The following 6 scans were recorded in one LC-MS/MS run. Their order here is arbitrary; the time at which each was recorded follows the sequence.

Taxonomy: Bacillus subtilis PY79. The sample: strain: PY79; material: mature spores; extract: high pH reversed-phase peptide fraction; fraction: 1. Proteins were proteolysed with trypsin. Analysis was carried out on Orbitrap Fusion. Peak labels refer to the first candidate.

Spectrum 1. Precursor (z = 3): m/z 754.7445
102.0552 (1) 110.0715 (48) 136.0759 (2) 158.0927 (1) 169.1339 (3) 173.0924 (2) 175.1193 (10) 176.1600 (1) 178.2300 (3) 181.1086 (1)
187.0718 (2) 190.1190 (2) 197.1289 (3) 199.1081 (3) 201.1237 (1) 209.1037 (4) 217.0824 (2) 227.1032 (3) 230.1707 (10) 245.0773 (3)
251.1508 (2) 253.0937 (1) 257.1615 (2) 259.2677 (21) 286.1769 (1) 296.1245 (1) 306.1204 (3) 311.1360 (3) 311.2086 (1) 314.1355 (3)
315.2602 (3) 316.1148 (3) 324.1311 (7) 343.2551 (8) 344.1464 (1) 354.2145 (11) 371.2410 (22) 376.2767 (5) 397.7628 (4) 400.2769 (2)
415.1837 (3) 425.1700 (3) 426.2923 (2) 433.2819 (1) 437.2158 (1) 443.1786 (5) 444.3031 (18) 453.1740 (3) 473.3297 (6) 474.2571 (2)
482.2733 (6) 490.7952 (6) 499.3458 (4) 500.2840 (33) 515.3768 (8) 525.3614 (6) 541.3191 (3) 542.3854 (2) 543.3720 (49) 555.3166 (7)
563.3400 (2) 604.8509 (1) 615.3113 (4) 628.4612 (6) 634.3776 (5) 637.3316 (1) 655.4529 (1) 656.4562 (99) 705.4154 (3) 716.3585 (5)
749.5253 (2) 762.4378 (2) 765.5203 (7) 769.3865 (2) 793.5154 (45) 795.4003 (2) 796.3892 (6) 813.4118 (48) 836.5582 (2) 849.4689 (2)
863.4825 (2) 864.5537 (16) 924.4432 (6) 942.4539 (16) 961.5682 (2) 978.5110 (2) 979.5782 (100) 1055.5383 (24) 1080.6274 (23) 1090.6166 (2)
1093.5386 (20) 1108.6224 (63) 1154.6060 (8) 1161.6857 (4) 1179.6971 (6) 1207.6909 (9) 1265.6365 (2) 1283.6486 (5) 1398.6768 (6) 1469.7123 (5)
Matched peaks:
102.0552 Imm-E
110.0715 Imm-H
158.0927 y1-NH3
169.1339 internal PV-CO
175.1193 y1
181.1086 internal HA-CO
187.0718 internal AD
197.1289 internal PV
199.1081 internal PT
201.1237 internal TV
209.1037 internal HA
217.0824 internal TD
227.1032 internal EP
230.1707 tag ion
245.0773 internal DE
251.1508 internal LH
257.1615 y2-NH3
296.1245 internal PTD-H2O
314.1355 internal PTD
315.2602 a1
316.1148 internal ADE
324.1311 internal HAD
343.2551 b1
344.1464 internal DEV
354.2145 y3-NH3
371.2410 y3
415.1837 internal ADEV
426.2923 b2-H2O
437.2158 internal LHAD
443.1786 internal EPTD
444.3031 b2
453.1740 internal HADE
482.2733 y4-H2O
500.2840 y4
515.3768 a3
525.3614 b3-H2O
543.3720 b3
615.3113 y5
628.4612 a4
656.4562 b4
716.3585 y6
765.5203 a5
793.5154 b5
795.4003 y7-H2O
796.3892 y7-NH3
813.4118 y7
836.5582 a6
864.5537 b6
924.4432 y8-H2O
942.4539 y8
961.5682 b7-H2O
979.5782 b7
1055.5383 y9
1080.6274 a8
1090.6166 b8-H2O
1108.6224 b8
1154.6060 y10
1179.6971 a9
1207.6909 b9
1265.6365 y11-H2O
1283.6486 y11
1398.6768 y12
1469.7123 y13
Proposed sequence: [TMT6plex]-ITVLHADEVIEPTDEPVR (prob. 99%)
Elution time: 65.4 minutes

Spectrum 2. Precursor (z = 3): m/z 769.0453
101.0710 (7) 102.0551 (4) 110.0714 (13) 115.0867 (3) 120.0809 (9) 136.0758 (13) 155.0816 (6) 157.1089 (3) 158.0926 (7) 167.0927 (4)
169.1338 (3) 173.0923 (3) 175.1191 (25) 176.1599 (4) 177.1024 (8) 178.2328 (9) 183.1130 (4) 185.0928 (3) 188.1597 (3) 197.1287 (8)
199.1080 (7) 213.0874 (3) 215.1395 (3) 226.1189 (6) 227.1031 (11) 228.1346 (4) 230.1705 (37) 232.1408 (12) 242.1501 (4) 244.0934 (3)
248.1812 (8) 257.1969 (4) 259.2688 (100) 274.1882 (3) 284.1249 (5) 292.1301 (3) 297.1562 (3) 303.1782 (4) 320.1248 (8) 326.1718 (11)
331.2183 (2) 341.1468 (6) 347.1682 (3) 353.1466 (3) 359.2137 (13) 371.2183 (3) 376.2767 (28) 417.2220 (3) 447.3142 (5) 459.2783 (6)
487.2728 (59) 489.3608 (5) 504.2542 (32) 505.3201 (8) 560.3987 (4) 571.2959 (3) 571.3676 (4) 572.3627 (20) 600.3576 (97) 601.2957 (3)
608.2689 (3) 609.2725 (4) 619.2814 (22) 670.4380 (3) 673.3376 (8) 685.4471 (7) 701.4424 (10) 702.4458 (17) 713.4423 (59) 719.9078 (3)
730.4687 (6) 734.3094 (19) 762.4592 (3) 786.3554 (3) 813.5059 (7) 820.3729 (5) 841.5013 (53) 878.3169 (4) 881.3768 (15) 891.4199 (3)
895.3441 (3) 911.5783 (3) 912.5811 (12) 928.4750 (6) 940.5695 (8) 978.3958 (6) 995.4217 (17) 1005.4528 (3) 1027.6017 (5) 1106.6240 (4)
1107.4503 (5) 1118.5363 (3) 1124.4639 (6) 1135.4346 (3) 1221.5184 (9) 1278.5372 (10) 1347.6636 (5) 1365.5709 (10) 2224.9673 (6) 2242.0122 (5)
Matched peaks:
101.0710 Imm-Q
102.0551 Imm-E
120.0809 Imm-F
155.0816 internal GP
157.1089 y1-H2O
158.0926 y1-NH3
175.1191 y1
199.1080 internal PE-CO
227.1031 internal PE
228.1346 internal QV
230.1705 tag ion
232.1408 y2
242.1501 internal QL
244.0934 internal EN
284.1249 internal GPE
303.1782 y3
331.2183 a1
341.1468 internal PEN
359.2137 b1
417.2220 y4
459.2783 a2
487.2728 b2
504.2542 y5
572.3627 a3
600.3576 b3
619.2814 y6
685.4471 a4
713.4423 b4
734.3094 y7
813.5059 a5
841.5013 b5
881.3768 y8
940.5695 b6
978.3958 y9-NH3
995.4217 y9
1027.6017 b7
1124.4639 y10
1221.5184 y11
1278.5372 y12
1365.5709 y13
Proposed sequence: [TMT6plex]-EQLIQVSGPENFDDSNAGR (prob. 99%)
Elution time: 60.8 minutes

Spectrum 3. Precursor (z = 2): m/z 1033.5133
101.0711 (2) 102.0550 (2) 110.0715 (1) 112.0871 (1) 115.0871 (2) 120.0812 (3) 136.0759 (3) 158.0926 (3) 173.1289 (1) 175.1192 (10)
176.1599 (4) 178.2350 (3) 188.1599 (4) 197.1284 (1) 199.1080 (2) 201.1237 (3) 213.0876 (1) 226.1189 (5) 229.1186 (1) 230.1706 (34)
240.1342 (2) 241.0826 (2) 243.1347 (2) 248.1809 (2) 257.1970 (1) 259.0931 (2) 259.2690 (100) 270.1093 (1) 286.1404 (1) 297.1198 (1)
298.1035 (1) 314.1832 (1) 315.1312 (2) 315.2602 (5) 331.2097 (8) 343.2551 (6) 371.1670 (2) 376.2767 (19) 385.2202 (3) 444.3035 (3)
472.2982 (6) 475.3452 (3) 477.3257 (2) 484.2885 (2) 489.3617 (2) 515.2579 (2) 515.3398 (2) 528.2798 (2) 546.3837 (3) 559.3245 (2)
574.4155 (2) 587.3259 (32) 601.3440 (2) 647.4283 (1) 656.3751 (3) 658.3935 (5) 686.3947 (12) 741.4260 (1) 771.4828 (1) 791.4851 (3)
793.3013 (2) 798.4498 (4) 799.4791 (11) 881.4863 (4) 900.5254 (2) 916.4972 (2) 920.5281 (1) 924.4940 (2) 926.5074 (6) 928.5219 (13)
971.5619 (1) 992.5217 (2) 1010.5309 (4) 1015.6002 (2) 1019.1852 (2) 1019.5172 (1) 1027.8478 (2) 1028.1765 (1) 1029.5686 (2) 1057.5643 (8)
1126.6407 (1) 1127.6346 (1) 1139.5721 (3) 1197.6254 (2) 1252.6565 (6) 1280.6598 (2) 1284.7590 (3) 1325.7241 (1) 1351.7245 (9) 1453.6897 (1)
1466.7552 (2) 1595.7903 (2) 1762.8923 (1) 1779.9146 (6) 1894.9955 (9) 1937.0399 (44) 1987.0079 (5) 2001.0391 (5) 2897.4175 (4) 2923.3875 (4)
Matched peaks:
102.0550 Imm-E
112.0871 Imm-R-NH3
158.0926 y1-NH3
175.1192 y1
230.1706 tag ion
286.1404 internal VEG
314.1832 y3-NH3
315.2602 a1
331.2097 y3
343.2551 b1
444.3035 a2
472.2982 b2
559.3245 y5
587.3259 b3
658.3935 y6
686.3947 b4
741.4260 y7-CH4SO
771.4828 a5
798.4498 y8-CH4SO
799.4791 b5
900.5254 a6
928.5219 b6
1029.5686 a7
1057.5643 b7
1197.6254 b9-CH4SO
Proposed sequence: [TMT6plex]-LEDVLEEM[Oxidation]GM[Oxidation]VVEGVR (prob. 90%)
Elution time: 78.9 minutes

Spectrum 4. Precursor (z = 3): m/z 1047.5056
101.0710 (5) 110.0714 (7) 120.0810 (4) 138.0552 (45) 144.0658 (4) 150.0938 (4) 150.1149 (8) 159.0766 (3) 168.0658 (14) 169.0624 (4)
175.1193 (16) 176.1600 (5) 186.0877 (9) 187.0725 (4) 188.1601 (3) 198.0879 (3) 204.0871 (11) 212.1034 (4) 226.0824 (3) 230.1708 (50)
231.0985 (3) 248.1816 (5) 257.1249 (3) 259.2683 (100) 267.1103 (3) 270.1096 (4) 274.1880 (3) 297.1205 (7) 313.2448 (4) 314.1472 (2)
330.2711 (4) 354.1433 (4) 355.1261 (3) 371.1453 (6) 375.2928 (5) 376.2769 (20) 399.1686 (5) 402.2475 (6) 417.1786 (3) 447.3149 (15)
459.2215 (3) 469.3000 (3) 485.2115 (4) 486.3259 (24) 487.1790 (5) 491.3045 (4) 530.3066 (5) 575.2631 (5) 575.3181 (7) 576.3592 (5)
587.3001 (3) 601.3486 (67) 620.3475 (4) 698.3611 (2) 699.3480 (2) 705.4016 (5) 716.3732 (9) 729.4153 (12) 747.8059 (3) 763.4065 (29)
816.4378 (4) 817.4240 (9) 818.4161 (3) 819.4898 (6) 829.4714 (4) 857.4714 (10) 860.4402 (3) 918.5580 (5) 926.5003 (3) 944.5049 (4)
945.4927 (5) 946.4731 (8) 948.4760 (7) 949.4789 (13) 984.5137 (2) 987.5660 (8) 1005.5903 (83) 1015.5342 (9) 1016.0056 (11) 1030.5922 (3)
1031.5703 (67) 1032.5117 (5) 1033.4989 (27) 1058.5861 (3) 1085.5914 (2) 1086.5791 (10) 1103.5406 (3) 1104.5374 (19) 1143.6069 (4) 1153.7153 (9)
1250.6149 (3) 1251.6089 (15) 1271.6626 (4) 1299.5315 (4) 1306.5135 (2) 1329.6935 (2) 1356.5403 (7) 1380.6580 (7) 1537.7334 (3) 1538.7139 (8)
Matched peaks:
101.0710 Imm-Q
120.0810 Imm-F
175.1193 y1
230.1708 tag ion
257.1249 internal AGQ
274.1880 y2
314.1472 internal GQQ
402.2475 y3
530.3066 y4
601.3486 y5
698.3611 y6-H2O
699.3480 y6-NH3
716.3732 y6
817.4240 y7
946.4731 y8
1033.4989 y9
1104.5374 y10
1251.6089 y11
1380.6580 y12
1538.7139 y14
Proposed sequence: [TMT6plex]-QNQQSAAGQQGQFGTEFASETDAQQVR (prob. 90%)
Elution time: 44.8 minutes

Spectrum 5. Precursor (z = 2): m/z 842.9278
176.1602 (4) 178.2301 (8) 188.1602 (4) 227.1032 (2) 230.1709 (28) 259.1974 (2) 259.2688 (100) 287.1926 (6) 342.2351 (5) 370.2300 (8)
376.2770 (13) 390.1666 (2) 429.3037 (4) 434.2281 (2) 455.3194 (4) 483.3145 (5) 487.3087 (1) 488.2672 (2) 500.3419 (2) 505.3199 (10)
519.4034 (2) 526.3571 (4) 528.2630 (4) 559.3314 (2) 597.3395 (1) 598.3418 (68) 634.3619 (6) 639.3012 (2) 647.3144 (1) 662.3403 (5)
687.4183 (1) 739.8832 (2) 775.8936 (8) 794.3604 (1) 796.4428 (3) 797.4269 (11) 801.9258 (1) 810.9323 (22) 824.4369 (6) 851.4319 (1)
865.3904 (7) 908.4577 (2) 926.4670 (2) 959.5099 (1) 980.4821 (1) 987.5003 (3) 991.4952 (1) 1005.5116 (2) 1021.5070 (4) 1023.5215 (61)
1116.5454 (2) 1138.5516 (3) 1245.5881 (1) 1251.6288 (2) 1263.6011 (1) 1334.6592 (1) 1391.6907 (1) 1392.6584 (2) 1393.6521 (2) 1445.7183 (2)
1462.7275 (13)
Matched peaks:
230.1709 tag ion
259.1974 a1
287.1926 b1
370.2300 b2-CH4SO
376.2770 y1
390.1666 internal PEY
434.2281 b2
483.3145 b3-CH4SO
487.3087 y2-H2O
505.3199 y2
598.3418 b4-CH4SO
634.3619 y3
662.3403 b4
797.4269 y4
810.9323 parent-CH4SO^2
824.4369 b6-CH4SO
908.4577 y5-H2O
926.4670 y5
987.5003 b7-CH4SO
1005.5116 y6-H2O
1023.5215 y6
1116.5454 b8-CH4SO
1138.5516 y7
1245.5881 b9-CH4SO
1251.6288 y8
Proposed sequence: [TMT6plex]-GM[Oxidation]LDPEYEEK[TMT6plex] (prob. 99%)
Elution time: 41.2 minutes

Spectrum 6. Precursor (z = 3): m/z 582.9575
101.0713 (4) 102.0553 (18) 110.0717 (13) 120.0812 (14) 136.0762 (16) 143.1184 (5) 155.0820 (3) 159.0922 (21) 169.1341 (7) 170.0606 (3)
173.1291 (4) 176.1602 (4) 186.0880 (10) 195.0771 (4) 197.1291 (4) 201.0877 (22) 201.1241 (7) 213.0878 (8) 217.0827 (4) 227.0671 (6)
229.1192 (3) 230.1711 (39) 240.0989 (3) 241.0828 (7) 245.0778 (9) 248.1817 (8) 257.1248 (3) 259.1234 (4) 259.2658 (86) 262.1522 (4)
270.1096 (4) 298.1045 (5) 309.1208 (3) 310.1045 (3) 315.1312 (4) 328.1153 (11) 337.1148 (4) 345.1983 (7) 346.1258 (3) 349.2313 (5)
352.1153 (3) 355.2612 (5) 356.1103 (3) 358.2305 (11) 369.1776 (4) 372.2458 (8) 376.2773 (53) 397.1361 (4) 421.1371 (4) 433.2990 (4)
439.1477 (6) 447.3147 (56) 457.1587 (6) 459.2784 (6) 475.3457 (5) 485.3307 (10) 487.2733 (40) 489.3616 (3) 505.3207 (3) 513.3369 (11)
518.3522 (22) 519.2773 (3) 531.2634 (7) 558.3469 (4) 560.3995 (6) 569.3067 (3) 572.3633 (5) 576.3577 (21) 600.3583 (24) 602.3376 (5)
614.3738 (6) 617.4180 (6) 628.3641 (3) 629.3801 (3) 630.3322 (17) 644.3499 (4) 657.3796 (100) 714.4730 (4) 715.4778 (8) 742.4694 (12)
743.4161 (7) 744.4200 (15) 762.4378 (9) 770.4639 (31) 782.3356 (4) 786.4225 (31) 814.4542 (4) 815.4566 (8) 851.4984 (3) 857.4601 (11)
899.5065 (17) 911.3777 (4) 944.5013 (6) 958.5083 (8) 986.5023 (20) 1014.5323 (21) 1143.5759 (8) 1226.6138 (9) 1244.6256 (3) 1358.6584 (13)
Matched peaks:
101.0713 Imm-Q
102.0553 Imm-E
201.0877 y2-H2O
230.1711 tag ion
315.1312 internal GQE
328.1153 internal DET-H2O
346.1258 internal DET
358.2305 b1
459.2784 a2
487.2733 b2
572.3633 a3
600.3583 b3
629.3801 a4
657.3796 b4
742.4694 a5
770.4639 b5
899.5065 b6
1014.5323 b7
1143.5759 b8
1226.6138 b9-H2O
1244.6256 b9
Proposed sequence: [TMT6plex]-QELGIEDETVGQEA (prob. 99%)
Elution time: 53.5 minutes